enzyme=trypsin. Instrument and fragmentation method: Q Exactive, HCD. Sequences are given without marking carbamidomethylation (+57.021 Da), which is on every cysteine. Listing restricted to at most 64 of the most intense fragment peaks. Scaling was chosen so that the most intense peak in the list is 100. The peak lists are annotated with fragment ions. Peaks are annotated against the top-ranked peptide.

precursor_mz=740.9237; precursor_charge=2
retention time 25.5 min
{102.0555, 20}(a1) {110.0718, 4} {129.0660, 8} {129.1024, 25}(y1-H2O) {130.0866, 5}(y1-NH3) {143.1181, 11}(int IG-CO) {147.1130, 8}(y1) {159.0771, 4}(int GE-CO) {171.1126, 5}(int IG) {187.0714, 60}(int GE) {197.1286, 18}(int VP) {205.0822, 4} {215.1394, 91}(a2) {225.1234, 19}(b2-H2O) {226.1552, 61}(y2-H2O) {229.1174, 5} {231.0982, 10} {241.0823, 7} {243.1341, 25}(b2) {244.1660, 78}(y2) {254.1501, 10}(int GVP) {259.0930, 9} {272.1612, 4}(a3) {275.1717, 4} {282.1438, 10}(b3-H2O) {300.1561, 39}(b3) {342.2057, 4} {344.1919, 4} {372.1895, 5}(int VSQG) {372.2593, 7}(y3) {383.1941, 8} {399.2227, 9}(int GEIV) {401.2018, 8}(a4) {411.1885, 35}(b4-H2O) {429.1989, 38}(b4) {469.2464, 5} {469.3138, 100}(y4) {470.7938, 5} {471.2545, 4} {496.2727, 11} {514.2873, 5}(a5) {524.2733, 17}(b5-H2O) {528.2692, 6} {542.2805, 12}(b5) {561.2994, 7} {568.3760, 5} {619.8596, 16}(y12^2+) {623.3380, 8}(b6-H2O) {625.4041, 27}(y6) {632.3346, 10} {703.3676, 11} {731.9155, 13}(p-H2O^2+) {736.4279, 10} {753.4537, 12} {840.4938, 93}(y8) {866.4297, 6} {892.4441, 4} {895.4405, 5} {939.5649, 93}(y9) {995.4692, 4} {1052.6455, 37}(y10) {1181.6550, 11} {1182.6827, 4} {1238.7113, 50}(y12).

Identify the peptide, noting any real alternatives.
EIGEIVSQGVPKPK
Chance of being right: 99%